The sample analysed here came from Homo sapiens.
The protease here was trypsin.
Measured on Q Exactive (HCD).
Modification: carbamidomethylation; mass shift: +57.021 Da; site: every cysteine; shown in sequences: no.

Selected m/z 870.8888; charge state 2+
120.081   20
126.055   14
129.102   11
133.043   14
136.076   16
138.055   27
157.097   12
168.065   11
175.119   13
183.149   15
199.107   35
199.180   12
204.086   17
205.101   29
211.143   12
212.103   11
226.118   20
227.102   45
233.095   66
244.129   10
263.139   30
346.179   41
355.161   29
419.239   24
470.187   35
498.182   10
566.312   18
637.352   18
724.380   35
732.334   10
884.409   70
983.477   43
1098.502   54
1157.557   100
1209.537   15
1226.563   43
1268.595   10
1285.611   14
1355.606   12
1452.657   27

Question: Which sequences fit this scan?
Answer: {"SSNPEQDVCSAFRPF": "firm, 99%"}

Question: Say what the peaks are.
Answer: 884.409 is y7 | 1098.502 is y9 | 227.102 is internal-PE | 1226.563 is y10 | 983.477 is y8 | 724.380 is y6 | 199.107 is internal-PE-CO | 470.187 is internal-PEQD | 263.139 is y2 | 355.161 is internal-PEQ | 1452.657 is y12 | 419.239 is y3 | 120.081 is F immonium | 566.312 is y4 | 637.352 is y5 | 1209.537 is y10-NH3 | 133.043 is C(cam) immonium | 1355.606 is y11 | 212.103 is internal-NP | 498.182 is b5-NH3

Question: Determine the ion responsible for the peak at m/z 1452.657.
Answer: m/z 1452.657 is labelled y12, which refers to the last 12 residues (PEQDVCSAFRPF), charge 1+.

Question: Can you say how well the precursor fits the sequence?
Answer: Computed m/z 870.8859, giving +3.3 ppm error.